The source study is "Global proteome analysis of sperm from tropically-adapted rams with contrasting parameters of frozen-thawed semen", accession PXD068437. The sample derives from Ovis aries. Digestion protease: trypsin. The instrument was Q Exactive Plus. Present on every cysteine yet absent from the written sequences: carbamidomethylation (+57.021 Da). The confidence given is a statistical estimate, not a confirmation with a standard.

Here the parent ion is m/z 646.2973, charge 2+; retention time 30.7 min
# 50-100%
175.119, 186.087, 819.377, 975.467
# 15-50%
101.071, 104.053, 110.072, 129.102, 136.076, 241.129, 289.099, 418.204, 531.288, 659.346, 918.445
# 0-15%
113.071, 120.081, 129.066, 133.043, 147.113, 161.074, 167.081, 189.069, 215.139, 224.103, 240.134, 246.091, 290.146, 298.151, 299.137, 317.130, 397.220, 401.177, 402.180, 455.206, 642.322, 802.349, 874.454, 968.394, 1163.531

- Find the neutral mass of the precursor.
  1290.580 Da; that is (m/z − 1.00728) times 2.

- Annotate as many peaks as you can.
  819.377 = y6 | 975.467 = y8 | 175.119 = y1 | 186.087 = b3 | 418.204 = y3 | 659.346 = y5 | 531.288 = y4 | 918.445 = y7 | 104.053 = M immonium | 101.071 = a2 | 289.099 = internal CQ | 129.066 = b2 | 290.146 = y2 | 246.091 = internal GMG | 189.069 = internal GM | 133.043 = C(cam) immonium | 802.349 = y6-NH3 | 455.206 = b6-H2O | 1163.531 = y10 | 402.180 = internal CQI | 642.322 = y5-NH3 | 161.074 = internal GM-CO | 317.130 = b4 | 401.177 = y3-NH3

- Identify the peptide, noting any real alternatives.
  1. GAGMGVCQIQDR, 99%

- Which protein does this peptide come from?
  Zonadhesin (ZAN, A0AC11E957), residues 2020 to 2031.

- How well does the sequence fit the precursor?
  Using the theoretical m/z of 646.2977, one obtains an error of -0.7 ppm.